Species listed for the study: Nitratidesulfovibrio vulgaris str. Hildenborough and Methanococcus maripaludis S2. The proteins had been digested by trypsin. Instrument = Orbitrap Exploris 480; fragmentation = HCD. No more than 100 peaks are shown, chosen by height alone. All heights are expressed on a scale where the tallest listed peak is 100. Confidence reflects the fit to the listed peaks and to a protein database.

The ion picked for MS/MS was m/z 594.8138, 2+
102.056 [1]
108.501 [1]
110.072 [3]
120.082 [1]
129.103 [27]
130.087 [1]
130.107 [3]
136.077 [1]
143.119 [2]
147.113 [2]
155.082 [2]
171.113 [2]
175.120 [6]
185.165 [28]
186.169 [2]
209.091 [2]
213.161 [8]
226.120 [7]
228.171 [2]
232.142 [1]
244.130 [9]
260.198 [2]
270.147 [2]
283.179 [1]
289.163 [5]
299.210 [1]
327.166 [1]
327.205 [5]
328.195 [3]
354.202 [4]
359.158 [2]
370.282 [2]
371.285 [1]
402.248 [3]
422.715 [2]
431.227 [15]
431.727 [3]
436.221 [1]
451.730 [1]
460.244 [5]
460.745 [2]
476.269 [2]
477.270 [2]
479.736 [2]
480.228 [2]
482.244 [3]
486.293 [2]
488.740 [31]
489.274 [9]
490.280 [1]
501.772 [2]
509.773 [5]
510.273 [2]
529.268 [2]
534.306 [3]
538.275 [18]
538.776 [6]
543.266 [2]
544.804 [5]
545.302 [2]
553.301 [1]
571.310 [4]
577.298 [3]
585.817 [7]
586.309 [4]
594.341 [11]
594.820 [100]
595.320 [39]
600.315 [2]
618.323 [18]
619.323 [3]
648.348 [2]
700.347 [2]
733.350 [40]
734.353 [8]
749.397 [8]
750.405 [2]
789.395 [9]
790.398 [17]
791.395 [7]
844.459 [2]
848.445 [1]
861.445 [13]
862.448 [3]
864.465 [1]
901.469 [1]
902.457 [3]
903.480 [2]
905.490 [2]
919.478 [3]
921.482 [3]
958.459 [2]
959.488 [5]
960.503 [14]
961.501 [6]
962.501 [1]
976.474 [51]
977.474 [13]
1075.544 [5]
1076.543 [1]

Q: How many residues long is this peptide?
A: Length: 11 residues.

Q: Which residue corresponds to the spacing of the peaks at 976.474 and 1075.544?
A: Observed 99.070, residue mass 99.068, matched to valine (V).

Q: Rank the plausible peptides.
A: LVDKDESIGGR
Assignment confidence: 0.99
Other candidates: n/a

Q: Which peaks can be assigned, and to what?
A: [(175.120, "y1"), (232.142, "y2"), (289.163, "y3"), (402.248, "y4"), (618.323, "y6"), (733.350, "y7"), (861.445, "y8"), (431.227, "y8^2"), (976.474, "y9"), (488.740, "y9^2"), (1075.544, "y10"), (538.275, "y10^2"), (213.161, "b2"), (571.310, "b5"), (700.347, "b6"), (600.315, "y6-H2O"), (422.715, "y8-NH3^2"), (958.459, "y9-H2O"), (479.736, "y9-H2O^2"), (480.228, "y9-NH3^2"), (529.268, "y10-H2O^2"), (553.301, "b5-H2O"), (185.165, "a2"), (585.817, "precursor-H2O^2"), (586.309, "precursor-NH3^2"), (594.820, "precursor^2"), (143.119, "internal IG-CO"), (171.113, "internal IG"), (244.130, "internal DK"), (359.158, "internal DKD"), (102.056, "E immonium"), (186.169, "a2 isotope"), (431.727, "y8^2 isotope"), (538.776, "y10^2 isotope"), (595.320, "precursor^2 isotope"), (619.323, "y6 isotope"), (734.353, "y7 isotope"), (862.448, "y8 isotope"), (977.474, "y9 isotope"), (1076.543, "y10 isotope")]